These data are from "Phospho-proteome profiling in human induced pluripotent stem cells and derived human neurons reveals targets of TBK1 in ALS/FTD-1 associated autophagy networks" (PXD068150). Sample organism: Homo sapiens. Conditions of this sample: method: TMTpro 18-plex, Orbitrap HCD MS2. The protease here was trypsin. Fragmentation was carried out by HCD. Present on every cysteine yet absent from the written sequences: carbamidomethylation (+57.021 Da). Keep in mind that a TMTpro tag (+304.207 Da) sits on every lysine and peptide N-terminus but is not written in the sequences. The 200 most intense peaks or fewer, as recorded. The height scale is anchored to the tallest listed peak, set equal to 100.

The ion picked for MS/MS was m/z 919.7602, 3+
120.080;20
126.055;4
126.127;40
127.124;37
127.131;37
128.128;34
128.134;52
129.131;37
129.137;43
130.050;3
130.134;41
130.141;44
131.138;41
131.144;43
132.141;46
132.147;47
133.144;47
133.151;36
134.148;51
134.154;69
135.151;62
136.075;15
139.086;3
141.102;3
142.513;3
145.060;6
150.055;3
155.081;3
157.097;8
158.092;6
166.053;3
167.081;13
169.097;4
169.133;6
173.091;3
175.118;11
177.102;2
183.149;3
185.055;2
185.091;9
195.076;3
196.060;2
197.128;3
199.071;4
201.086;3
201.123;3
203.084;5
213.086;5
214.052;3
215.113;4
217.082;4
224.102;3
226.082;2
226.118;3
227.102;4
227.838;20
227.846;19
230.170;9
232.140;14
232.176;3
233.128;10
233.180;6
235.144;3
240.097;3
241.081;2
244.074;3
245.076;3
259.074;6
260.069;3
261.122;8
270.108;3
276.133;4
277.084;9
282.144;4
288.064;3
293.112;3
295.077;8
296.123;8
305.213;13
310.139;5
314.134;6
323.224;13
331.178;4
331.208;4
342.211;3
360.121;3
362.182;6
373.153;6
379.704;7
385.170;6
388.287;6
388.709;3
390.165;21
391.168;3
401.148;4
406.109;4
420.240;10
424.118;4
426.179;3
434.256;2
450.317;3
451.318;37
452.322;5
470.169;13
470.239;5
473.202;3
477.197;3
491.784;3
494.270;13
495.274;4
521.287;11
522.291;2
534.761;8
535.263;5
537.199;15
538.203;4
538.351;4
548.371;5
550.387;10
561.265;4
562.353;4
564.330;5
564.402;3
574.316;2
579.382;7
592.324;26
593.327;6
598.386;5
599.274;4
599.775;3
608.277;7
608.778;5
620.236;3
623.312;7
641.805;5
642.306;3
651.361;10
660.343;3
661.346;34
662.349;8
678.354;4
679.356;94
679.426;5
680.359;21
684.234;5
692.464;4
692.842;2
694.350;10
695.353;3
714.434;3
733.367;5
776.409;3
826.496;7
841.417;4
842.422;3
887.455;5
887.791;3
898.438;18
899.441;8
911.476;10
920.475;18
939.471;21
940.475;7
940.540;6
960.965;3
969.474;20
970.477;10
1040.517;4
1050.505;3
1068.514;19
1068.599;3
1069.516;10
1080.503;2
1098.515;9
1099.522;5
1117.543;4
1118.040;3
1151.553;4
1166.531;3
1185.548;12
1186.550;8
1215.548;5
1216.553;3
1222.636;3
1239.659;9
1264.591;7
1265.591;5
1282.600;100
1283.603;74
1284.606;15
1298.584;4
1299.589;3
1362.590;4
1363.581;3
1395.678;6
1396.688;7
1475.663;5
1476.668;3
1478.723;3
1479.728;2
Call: DTASPYEM[+15.9949]M[+15.9949]LPSEAGFAEYVGR
Probability: 0.99
Close rivals: n/a
Calculated mass: 2756.2634 Da; Error: -1.7 ppm; Bonds covered: 21 of 21; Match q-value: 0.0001; From protein: Thiosulfate sulfurtransferase (TST, Q16762); Measured neutral mass: 2756.259 Da; Residues whose order the peaks leave open: none
Fragment annotation:
y1+: 175.118
y2+: 232.140
y3+: 331.208
y4+: 494.270
y5+: 623.312
y6+: 694.350
y7+: 841.417
y8+: 898.438
y9+: 969.474
y10+: 1098.515
y11+: 1185.548
y12+: 1282.600
y12++: 641.805
y13+: 1395.678
b1+: 420.240
b2+: 521.287
b3+: 592.324
b4+: 679.356
b5+: 776.409
b6+: 939.471
b7+: 1068.514
b8+: 1215.548
b9+: 1362.590
b10+: 1475.663
y1-NH3+: 158.092
y2-NH3+: 215.113
y10-H2O+: 1080.503
y12-H2O+: 1264.591
y14-CH4SO+: 1478.723
b3-H2O+: 574.316
b4-H2O+: 661.346
b7-H2O+: 1050.505
b8-CH4SO+: 1151.553
b9-CH4SO+: 1298.584
a3+: 564.330
a4+: 651.361
a6+: 911.476
a7+: 1040.517
internal TA-H2O: 155.081
internal VG: 157.097
internal SP-H2O: 167.081
internal TA: 173.091
internal SP: 185.091
internal SE-H2O: 199.071
internal EA: 201.086
internal SE: 217.082
internal PY-CO: 233.128
internal EM[+15.9949]-H2O: 259.074
internal PY: 261.122
internal AGF: 276.133
internal EM[+15.9949]: 277.084
internal YE: 293.112
internal M[+15.9949]M[+15.9949]: 295.077
internal PSE-H2O: 296.123
internal PSE: 314.134
internal PSEA: 385.170
internal PYE: 390.165
internal EM[+15.9949]M[+15.9949]-H2O: 406.109
internal EM[+15.9949]M[+15.9949]: 424.118
internal SPYE: 477.197
internal PYEM[+15.9949]: 537.199
internal PYEM[+15.9949]M[+15.9949]: 684.234
imm F: 120.080
imm Y: 136.075
cleaved tag: 305.213
tag reporter: 126.127
tag reporter: 127.124
tag reporter: 127.131
tag reporter: 128.128
tag reporter: 128.134
tag reporter: 129.131
tag reporter: 129.137
tag reporter: 130.134
tag reporter: 130.141
tag reporter: 131.138
tag reporter: 131.144
tag reporter: 132.141
tag reporter: 132.147
tag reporter: 133.144
tag reporter: 133.151
tag reporter: 134.148
tag reporter: 134.154
tag reporter: 135.151
internal PYE M+1: 391.168
y4+ M+1: 495.274
b2+ M+1: 522.291
internal PYEM[+15.9949] M+1: 538.203
b3+ M+1: 593.327
y12++ M+1: 642.306
b4-H2O+ M+1: 662.349
b4+ M+1: 680.359
y6+ M+1: 695.353
y7+ M+1: 842.422
y8+ M+1: 899.441
b6+ M+1: 940.475
y9+ M+1: 970.477
b7+ M+1: 1069.516
y10+ M+1: 1099.522
y11+ M+1: 1186.550
b8+ M+1: 1216.553
y12-H2O+ M+1: 1265.591
y12+ M+1: 1283.603
y12+ M+2: 1284.606
b9-CH4SO+ M+1: 1299.589
b9+ M+1: 1363.581
y13+ M+1: 1396.688
b10+ M+1: 1476.668
y14-CH4SO+ M+1: 1479.728